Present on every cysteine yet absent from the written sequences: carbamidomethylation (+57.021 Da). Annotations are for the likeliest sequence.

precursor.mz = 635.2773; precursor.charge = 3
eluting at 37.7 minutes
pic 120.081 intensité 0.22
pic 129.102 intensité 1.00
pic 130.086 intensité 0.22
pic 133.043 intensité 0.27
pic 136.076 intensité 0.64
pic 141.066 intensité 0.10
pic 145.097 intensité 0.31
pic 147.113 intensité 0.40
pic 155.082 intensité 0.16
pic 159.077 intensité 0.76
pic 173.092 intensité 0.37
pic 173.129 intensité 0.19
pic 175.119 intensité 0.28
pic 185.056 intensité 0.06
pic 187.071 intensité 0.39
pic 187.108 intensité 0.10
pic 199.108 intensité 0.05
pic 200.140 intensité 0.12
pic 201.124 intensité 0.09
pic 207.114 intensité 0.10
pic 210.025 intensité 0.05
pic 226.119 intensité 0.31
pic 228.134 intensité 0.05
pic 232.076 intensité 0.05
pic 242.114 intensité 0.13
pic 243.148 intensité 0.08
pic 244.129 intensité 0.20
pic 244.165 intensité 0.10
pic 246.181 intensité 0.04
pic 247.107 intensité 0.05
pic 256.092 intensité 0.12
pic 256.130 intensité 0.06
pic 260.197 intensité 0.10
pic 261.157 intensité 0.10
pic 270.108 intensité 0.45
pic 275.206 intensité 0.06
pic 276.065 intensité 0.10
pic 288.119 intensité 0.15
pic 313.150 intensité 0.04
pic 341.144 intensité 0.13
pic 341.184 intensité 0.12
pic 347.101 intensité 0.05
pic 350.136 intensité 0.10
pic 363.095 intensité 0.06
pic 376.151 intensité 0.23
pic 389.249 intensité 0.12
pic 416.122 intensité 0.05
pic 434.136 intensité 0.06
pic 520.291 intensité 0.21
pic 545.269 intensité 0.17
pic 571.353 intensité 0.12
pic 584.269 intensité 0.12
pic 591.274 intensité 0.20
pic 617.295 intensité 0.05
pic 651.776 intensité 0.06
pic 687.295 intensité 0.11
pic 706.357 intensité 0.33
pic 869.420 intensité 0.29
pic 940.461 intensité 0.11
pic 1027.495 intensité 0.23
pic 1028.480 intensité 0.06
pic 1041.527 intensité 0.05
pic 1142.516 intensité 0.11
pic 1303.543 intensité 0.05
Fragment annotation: 129.102: y1-H2O | 159.077: a2 | 136.076: immonium Y | 270.108: b3-H2O | 147.113: y1 | 187.071: b2 | 173.092: int. AT | 706.357: y6 | 145.097: int. AT-CO | 226.119: int. ATA-H2O | 869.420: y7 | 133.043: immonium C(cam) | 1027.495: y9 | 130.086: y1-NH3 | 520.291: y4 | 244.129: int. ATA | 155.082: int. AT-H2O | 288.119: b3 | 341.144: b4-H2O | 389.249: y3 | 584.269: b7-H2O | 940.461: y8 | 687.295: y12++ | 1142.516: y10 | 276.065: int. CD | 350.136: int. YAD | 363.095: int. CDS | 651.776: y11++ | 275.206: y2 | 434.136: int. ACDS | 347.101: int. ACD | 232.076: int. AC
Putative peptide: DATATAACDSAYADMNKK
Match probability: 0.99
Chemical formula: C76H122N22O31S2
Monoisotopic mass: 1902.8088 Da
Error: +0.7 ppm
Matched intensity: 71%
Backbone bonds with an ion: 13 of 17
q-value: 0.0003
From protein: Sulfatase-modifying factor enzyme-like domain-containing protein (TDE_2101, Q73KW6)
Position in protein: 188-205
Taxon: Treponema denticola
Precursor neutral mass: 1902.810 Da
Residues whose order the peaks leave open: D1-A2, A4-A6, A13-D14

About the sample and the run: Sample from Treponema denticola ATCC 35405. The sample: strain: ATCC 35405. Protease for the digest: trypsin. Acquisition instrument: Q Exactive.